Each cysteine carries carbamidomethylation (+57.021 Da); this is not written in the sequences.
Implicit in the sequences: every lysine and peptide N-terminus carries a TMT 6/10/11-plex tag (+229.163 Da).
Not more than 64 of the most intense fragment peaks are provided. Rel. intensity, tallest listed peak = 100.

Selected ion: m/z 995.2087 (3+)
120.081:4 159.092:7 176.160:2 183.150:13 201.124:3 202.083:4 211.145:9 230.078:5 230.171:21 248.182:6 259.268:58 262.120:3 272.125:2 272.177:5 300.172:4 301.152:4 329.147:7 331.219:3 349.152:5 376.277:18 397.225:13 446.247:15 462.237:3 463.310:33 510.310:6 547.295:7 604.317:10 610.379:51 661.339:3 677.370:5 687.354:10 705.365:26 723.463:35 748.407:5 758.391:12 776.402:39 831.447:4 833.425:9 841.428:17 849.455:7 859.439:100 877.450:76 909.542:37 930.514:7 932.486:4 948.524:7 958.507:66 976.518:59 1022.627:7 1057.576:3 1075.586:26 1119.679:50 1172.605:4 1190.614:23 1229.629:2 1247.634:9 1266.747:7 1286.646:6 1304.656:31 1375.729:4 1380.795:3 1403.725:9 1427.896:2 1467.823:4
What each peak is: {"120.081": "immonium F", "159.092": "immonium W", "183.150": "internal-PI-CO", "201.124": "internal-TV", "202.083": "internal-SN", "211.145": "internal-PI", "230.078": "internal-DGG", "230.171": "tag ion", "262.120": "internal-NF", "272.125": "internal-VDG", "272.177": "internal-IW-CO", "300.172": "internal-IW", "329.147": "internal-VDGG", "331.219": "b1", "349.152": "internal-SNF", "376.277": "y1", "397.225": "internal-PIW", "446.247": "b2", "462.237": "internal-LSNF", "463.310": "y2", "510.310": "internal-PIWL", "547.295": "b3", "604.317": "b4", "610.379": "y3", "677.370": "a5", "687.354": "b5-H2O", "705.365": "b5", "723.463": "y4", "748.407": "a6", "758.391": "b6-H2O", "776.402": "b6", "849.455": "a7", "859.439": "b7-H2O", "877.450": "b7", "909.542": "y5", "948.524": "a8", "958.507": "b8-H2O", "976.518": "b8", "1022.627": "y6", "1057.576": "b9-H2O", "1075.586": "b9", "1119.679": "y7", "1172.605": "b10-H2O", "1190.614": "b10", "1229.629": "b11-H2O", "1247.634": "b11", "1266.747": "y8", "1286.646": "b12-H2O", "1304.656": "b12", "1375.729": "a13", "1380.795": "y9", "1403.725": "b13", "1467.823": "y10"}
Call: TDTGTATVVDGGVLSNFPIWLFSK [very strong]
Modifications: only the fixed ones
Formula: C132[13C]8H217N29[15N]2O40
Calculated monoisotopic mass: 2982.6108 Da
Error: -2.2 ppm
Share of listed intensity explained: 89%
From protein: Uncharacterized protein YqhO (yqhO, P54513)
Location: 174-197
Precursor neutral mass: 2982.604 Da

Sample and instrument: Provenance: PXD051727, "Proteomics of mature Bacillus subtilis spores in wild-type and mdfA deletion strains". Species: Bacillus subtilis PY79. The sample: strain: PY79; material: mature spores; extract: high pH reversed-phase peptide fraction; fraction: 8. Protease used: trypsin. Acquired on Orbitrap Fusion.